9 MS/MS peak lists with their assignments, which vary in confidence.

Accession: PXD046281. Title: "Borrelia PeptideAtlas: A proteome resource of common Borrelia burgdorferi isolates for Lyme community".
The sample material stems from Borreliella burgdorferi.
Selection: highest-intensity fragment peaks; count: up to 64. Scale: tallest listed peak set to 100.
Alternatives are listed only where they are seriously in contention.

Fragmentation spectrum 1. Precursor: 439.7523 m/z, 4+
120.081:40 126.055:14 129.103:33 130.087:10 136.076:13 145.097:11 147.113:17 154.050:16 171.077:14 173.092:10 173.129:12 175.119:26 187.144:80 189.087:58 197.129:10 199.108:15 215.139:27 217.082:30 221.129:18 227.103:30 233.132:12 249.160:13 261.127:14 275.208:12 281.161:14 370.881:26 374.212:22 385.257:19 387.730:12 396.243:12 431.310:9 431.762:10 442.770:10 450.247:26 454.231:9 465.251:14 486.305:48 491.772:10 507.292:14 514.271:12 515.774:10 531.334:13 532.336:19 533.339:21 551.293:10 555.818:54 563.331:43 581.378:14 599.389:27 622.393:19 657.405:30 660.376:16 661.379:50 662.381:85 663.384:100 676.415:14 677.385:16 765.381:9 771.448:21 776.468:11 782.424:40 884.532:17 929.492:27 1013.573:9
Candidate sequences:
- M(+15.99)LIASIPEINPEKRK as its M+1 isotope	0.98
Intensity explained: 22%
Labelled peaks: 129.103 -> y1-H2O, 130.087 -> y1-NH3, 147.113 -> y1, 197.129 -> b2-CH4SO, 233.132 -> a2, 261.127 -> b2, 370.881 -> y9(3+), 374.212 -> b3, 431.310 -> y3, 442.770 -> y7(2+), 507.292 -> y8(2+), 514.271 -> b5-H2O, 555.818 -> y9(2+), 657.405 -> y5, 771.448 -> y6, 884.532 -> y7, 1013.573 -> y8

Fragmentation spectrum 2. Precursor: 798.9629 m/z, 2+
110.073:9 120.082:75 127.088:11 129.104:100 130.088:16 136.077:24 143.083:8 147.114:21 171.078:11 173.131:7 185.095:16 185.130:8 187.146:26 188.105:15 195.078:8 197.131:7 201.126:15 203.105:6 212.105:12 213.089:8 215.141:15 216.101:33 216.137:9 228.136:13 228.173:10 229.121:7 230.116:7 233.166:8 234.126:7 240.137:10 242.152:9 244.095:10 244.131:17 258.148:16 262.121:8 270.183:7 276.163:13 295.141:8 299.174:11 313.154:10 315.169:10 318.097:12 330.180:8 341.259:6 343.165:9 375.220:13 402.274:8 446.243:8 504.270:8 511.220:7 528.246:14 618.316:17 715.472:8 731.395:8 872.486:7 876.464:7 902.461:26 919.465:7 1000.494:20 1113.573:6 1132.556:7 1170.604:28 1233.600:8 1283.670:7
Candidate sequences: not identified

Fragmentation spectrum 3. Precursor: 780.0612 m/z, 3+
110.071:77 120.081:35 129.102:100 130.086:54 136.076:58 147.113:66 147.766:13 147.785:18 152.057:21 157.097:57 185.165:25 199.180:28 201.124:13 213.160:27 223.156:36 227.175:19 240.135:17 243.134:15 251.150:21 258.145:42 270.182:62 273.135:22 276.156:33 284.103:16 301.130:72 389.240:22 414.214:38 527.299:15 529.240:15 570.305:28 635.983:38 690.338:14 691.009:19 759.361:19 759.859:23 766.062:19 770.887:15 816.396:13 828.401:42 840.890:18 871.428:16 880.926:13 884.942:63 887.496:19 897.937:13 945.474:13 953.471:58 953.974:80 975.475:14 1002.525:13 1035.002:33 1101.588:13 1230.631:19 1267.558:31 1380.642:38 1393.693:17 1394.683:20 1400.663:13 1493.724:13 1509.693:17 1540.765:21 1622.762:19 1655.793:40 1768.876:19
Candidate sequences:
- (+42.01)-LIYHIDFYEVDRNVELEK as its M+1 isotope	0.90
Intensity explained: 57%
Labelled peaks: 110.071 -> imm(H), 120.081 -> imm(F), 129.102 -> y1-H2O, 130.086 -> y1-NH3, 136.076 -> imm(Y), 147.113 -> y1, 258.145 -> y2-H2O, 276.156 -> y2, 389.240 -> y3, 414.214 -> internal IYH, 527.299 -> internal IYHI, 529.240 -> internal YHID, 635.983 -> y15(3+), 690.338 -> y16(3+), 770.887 -> y12(2+), 828.401 -> y13(2+), 884.942 -> y14(2+), 887.496 -> y7, 953.471 -> y15(2+), 953.974 -> y15(2+)+i, 1002.525 -> y8, 1035.002 -> y16(2+), 1101.588 -> y9, 1230.631 -> y10, 1393.693 -> y11, 1394.683 -> y11+i, 1540.765 -> y12, 1655.793 -> y13, 1768.876 -> y14

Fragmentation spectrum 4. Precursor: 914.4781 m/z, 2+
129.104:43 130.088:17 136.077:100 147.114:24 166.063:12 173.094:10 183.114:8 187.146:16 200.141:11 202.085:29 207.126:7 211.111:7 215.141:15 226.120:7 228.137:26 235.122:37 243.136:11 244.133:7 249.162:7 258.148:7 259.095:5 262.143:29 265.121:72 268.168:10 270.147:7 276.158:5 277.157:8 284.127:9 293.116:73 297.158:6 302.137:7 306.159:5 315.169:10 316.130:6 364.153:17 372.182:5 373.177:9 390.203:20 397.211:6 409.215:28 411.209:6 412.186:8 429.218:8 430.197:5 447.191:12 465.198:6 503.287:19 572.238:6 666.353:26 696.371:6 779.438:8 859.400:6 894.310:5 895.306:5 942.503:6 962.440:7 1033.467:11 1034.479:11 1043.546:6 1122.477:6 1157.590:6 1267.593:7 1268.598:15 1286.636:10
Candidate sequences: no reliable match

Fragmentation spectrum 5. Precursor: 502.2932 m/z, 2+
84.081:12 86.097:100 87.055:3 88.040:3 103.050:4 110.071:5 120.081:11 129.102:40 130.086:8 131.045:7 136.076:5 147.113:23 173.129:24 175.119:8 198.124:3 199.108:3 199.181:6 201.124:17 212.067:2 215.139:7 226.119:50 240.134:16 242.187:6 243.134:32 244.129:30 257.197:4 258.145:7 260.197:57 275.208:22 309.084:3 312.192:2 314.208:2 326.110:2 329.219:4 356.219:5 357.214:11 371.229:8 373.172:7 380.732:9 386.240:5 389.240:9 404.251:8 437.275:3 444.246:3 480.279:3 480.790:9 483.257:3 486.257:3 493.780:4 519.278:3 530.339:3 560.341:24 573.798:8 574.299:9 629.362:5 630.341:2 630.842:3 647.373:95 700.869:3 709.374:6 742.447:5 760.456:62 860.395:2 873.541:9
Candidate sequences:
- EIIN(+0.98)KEKK as its M+1 isotope	0.90
Intensity explained: 62%
Labelled peaks: 84.081 -> imm(K-NH3), 86.097 -> imm(L/I), 129.102 -> y1-H2O, 130.086 -> y1-NH3, 147.113 -> y1, 215.139 -> a2, 240.134 -> internal KE-H2O, 243.134 -> b2, 244.129 -> internal N(+0.98)K, 257.197 -> y2-H2O, 258.145 -> internal KE, 275.208 -> y2, 356.219 -> b3, 357.214 -> internal IN(+0.98)K, 373.172 -> internal N(+0.98)KE, 380.732 -> y6(2+), 386.240 -> y3-H2O, 404.251 -> y3, 437.275 -> y7(2+), 486.257 -> internal IN(+0.98)KE, 629.362 -> y5-H2O, 630.341 -> y5-NH3, 647.373 -> y5, 742.447 -> y6-H2O, 760.456 -> y6, 873.541 -> y7

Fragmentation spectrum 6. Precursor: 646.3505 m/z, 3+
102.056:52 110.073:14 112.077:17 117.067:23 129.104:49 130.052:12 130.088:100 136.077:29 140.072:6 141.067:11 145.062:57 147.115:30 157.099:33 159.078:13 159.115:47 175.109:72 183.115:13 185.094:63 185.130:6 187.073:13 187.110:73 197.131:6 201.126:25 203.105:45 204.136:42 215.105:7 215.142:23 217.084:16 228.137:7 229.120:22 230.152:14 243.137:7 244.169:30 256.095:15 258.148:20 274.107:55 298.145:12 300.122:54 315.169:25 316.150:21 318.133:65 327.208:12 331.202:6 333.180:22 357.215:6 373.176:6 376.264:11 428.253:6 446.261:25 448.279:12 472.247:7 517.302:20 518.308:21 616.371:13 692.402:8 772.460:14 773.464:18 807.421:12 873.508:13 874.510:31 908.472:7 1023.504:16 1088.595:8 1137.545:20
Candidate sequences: no peptide assigned

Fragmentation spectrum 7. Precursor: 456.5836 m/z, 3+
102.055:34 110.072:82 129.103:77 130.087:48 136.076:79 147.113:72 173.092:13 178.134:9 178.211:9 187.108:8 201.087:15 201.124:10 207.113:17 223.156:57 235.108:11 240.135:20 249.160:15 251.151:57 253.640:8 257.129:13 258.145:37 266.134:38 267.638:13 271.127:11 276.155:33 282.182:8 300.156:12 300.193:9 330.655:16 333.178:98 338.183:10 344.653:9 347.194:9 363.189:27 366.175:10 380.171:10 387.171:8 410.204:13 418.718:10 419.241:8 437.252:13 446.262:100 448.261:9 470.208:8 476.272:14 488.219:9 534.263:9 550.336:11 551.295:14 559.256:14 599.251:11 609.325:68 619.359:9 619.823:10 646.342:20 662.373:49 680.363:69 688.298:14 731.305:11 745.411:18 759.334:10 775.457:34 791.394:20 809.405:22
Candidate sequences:
- KGIDHAVN(+0.98)LAAEK as its M+1 isotope	0.99
Intensity explained: 33%
Labelled peaks: 102.055 -> imm(E), 110.072 -> imm(H), 129.103 -> y1-H2O, 130.087 -> y1-NH3, 147.113 -> y1, 258.145 -> y2-H2O, 267.638 -> b5-NH3(2+), 276.155 -> y2, 282.182 -> b3-NH3, 300.156 -> internal N(+0.98)LA, 347.194 -> y3, 366.175 -> internal IDH, 410.204 -> b8-NH3(2+), 418.718 -> b8(2+), 534.263 -> b5-NH3, 551.295 -> b5, 619.823 -> y12(2+), 646.342 -> y6, 745.411 -> y7

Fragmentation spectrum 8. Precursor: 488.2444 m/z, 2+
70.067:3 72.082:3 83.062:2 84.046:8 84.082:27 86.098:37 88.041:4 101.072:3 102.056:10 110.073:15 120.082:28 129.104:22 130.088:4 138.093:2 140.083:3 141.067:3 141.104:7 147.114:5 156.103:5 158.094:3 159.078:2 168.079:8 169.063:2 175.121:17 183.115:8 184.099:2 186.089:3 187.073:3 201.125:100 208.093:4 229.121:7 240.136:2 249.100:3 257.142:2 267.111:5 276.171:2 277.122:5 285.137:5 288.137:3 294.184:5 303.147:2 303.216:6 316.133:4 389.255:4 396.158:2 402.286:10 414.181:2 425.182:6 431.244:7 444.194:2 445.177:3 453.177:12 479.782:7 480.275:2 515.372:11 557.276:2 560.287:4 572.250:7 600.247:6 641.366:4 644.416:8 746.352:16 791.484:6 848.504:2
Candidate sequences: no confident match

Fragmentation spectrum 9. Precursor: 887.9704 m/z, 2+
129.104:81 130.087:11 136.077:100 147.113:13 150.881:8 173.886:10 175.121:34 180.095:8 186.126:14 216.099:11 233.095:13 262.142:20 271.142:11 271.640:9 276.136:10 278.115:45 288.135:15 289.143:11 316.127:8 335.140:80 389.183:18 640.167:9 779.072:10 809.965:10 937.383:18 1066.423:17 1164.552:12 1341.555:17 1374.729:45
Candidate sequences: none found